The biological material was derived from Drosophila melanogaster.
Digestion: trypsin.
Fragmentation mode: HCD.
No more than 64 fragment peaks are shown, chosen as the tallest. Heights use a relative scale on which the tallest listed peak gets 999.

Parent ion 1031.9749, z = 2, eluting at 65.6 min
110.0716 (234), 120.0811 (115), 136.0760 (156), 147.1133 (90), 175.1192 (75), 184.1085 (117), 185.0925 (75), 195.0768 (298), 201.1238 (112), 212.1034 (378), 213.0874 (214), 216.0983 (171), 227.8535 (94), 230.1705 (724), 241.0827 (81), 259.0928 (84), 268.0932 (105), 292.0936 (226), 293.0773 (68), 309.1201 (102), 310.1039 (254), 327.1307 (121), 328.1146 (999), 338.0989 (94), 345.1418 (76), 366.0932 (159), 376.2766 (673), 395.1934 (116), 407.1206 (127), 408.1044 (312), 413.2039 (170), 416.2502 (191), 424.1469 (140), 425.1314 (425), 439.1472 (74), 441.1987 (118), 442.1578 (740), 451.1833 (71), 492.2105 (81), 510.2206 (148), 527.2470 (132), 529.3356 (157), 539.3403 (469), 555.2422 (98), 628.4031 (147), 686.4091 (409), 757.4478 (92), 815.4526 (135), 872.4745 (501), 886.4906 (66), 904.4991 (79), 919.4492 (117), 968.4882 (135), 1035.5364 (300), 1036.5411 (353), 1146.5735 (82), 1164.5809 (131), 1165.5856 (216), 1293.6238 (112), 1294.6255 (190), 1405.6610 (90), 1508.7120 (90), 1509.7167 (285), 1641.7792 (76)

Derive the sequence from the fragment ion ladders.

Given a precursor m/z of 1031.9749 and a charge of 2+, the neutral mass equals 2061.935 Da.

y series, C-terminal end first, starting from the mass of water plus a proton (19.018):
y1 376.2766: +357.2588 = K(+229.16)
y2 539.3403: +163.0637 = Y
y3 686.4091: +147.0688 = F
y4 815.4526: +129.0435 = E
y5 872.4745: +57.0219 = G
y6 1035.5364: +163.0619 = Y
y7 1164.5809: +129.0445 = E
y8 1293.6238: +129.0429 = E
y10 1508.7120: +215.0882 = a gap (could be N + T, or Q + S, in either order)
Step from the final y ion to the whole peptide (MH+): 554.23 = a stretch of undetermined residues

b series, N-terminal end first, starting from the mass of a proton (1.007):
b2 212.1034: +211.0961 = a gap (could be N + P, in either order)
b3 327.1307: +115.0273 = D
b4 442.1578: +115.0271 = D
b5 555.2422: +113.0844 = L/I

What the steps support is [211.0961]DDL[215.0882]EEYGEFYK[TMT6plex]; they leave the rest open. Each L may be isoleucine.

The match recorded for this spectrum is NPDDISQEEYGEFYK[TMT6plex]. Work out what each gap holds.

- NP: calculated 211.096, observed 211.0961
- SQ: calculated 215.091, observed 215.0882
The whole peptide comes to 2061.937 Da, against 2061.935 measured.

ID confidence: secure
Explained peaks: y1 (376.2766), y2 (539.3403), y3 (686.4091), y4 (815.4526), y5 (872.4745), y6 (1035.5364), y7 (1164.5809), y8 (1293.6238), y10 (1508.7120), b2 (212.1034), b3 (327.1307), b4 (442.1578), b5 (555.2422), y7-H2O (1146.5735), b2-NH3 (195.0768), b3-H2O (309.1201), b3-NH3 (310.1039), b4-H2O (424.1469), b4-NH3 (425.1314), a2 (184.1085), a5 (527.2470), int PD-CO (185.0925), int IS (201.1238), int PD (213.0874), int SQ (216.0983), int EE-H2O (241.0827), int EE (259.0928), int PDD (328.1146), int SQE (345.1418), int PDDI (441.1987), immonium F (120.0811), immonium Y (136.0760), cleaved tag (230.1705), y6 isotope (1036.5411)